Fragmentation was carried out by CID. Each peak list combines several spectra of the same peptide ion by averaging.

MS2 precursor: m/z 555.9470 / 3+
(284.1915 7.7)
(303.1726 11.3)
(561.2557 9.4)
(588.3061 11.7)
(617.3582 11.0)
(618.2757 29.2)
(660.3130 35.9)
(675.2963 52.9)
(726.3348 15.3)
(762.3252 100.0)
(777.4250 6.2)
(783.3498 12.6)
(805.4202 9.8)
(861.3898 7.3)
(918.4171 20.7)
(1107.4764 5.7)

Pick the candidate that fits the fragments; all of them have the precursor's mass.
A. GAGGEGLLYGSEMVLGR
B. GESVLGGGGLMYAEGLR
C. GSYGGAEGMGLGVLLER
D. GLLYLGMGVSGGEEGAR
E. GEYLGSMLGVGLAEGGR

D.

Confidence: 99%
Assigned peaks:
y3	303.1726
y5	561.2557
y6	618.2757
y7	675.2963
y8	762.3252
y9	861.3898
y10	918.4171
b3	284.1915
b6	617.3582
b8	805.4202
a8	777.4250